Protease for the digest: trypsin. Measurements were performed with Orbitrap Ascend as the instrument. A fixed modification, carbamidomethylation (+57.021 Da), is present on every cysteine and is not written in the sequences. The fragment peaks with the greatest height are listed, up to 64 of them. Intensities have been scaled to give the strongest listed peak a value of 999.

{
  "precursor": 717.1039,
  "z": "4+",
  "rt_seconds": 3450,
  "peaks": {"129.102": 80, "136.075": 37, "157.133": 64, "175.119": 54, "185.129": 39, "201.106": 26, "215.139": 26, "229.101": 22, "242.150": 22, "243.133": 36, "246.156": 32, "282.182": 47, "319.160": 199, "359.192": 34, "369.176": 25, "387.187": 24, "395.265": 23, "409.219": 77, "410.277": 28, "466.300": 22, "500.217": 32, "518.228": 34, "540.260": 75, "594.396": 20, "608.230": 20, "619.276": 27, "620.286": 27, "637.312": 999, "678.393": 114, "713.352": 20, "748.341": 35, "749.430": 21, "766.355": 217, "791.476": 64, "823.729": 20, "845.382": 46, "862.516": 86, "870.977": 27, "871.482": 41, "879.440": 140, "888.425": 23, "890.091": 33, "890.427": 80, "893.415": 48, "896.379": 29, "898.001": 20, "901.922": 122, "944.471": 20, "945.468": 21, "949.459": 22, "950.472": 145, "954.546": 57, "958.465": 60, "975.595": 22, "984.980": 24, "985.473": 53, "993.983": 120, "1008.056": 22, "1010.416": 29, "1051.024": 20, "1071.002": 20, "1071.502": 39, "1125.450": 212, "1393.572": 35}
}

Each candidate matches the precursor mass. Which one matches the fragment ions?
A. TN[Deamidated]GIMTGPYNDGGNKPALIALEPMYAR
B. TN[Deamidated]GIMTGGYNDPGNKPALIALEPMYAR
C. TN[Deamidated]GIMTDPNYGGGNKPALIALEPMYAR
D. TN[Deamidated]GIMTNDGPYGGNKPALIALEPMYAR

The answer is B, TN[Deamidated]GIMTGGYNDPGNKPALIALEPMYAR.

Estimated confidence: 95%
Marked peaks: 136.075 [imm(Y)]; 157.133 [internal-AL-CO]; 175.119 [y1]; 185.129 [internal-AL]; 201.106 [internal-PM-CO]; 215.139 [internal-LE-CO]; 229.101 [internal-PM]; 243.133 [internal-LE]; 246.156 [y2]; 282.182 [internal-PAL]; 319.160 [y5^2]; 359.192 [a4]; 369.176 [b4-H2O]; 387.187 [b4]; 395.265 [internal-PALI]; 409.219 [y3]; 410.277 [internal-KPAL]; 466.300 [internal-PALIA]; 500.217 [b5-H2O]; 518.228 [b5]; 540.260 [y4]; 619.276 [b6]; 620.286 [y5-NH3]; 637.312 [y5]; 748.341 [y6-H2O]; 766.355 [y6]; 845.382 [b17^2]; 870.977 [y16^2]; 871.482 [y16^2 13C]; 879.440 [y7]; 893.415 [b18-NH3^2]; 896.379 [b9]; 901.922 [b18^2]; 949.459 [b19-H2O^2]; 950.472 [y8]; 958.465 [b19^2]; 984.980 [b20-H2O^2]; 985.473 [b20-NH3^2]; 993.983 [b20^2]; 1010.416 [b10]; 1125.450 [b11]; 1393.572 [b14]